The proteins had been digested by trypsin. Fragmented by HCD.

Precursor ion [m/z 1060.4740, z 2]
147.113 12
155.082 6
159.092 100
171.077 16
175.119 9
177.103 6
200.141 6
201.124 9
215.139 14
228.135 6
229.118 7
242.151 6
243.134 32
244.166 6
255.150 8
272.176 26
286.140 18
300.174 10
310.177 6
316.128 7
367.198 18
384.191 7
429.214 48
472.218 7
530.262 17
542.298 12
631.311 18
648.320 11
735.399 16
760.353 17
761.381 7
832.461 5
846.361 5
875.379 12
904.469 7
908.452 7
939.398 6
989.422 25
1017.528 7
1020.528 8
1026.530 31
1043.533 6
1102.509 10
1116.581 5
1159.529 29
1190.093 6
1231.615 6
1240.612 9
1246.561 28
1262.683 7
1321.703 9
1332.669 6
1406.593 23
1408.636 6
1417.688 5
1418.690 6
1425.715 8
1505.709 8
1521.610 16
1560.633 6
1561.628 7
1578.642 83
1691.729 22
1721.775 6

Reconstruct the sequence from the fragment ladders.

The precursor, m/z 1060.4740 with charge state 2+, has neutral mass 2118.933 Da.

Reading from the C-terminal end, the y series starts at water plus a proton (19.018):
y1 147.113: +128.095 = K
y2 310.177: +163.064 = Y
y3 367.198: +57.021 = G
y4 530.262: +163.064 = Y
y5 631.311: +101.049 = T
y6 760.353: +129.042 = E
y7 875.379: +115.026 = D
y8 989.422: +114.043 = N
y9 1102.509: +113.087 = L/I
y10 1159.529: +57.020 = G
y11 1246.561: +87.032 = S
y12 1406.593: +160.032 = C(+57.02)
y13 1521.610: +115.017 = a mass that would fit D
y14 1578.642: +57.032 = G
y15 1691.729: +113.087 = L/I
Remainder from the last y ion to MH+: 428.21 = an unresolved gap

b series, reading in from the N-terminus, initial value a proton (1.007):
b2 243.134: +242.127 = a gap, perhaps E + L/I, or K + N
b3 429.214: +186.080 = W
b4 542.298: +113.084 = L/I

Together the steps give [242.127]WLG[115.017]C(cam)SGLNDETYGYK, with each open stretch written as its mass. Read L as L or I.

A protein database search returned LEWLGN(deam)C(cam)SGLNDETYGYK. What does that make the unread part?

Gap 242.127 -> LE (242.127)
Gap 115.017 -> N(deam) (115.027)
The whole peptide comes to 2118.920 Da, against 2118.933 measured.

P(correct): 99%
Assignments:
  147.11 y1
  159.09 imm(W)
  200.14 internal LN-CO
  215.14 a2
  228.14 internal LN
  243.13 b2
  272.18 internal WL-CO
  286.14 internal LGN(deam)
  300.17 internal WL
  310.18 y2
  316.13 internal EW
  367.20 y3
  429.21 b3
  472.22 internal WLGN(deam)
  530.26 y4
  542.30 b4
  631.31 y5
  760.35 y6
  846.36 y15 2+
  875.38 y7
  939.40 y16 2+
  989.42 y8
  1102.51 y9
  1159.53 y10
  1246.56 y11
  1406.59 y12
  1521.61 y13
  1560.63 y14-H2O
  1561.63 y14-H2O M+1
  1578.64 y14
  1691.73 y15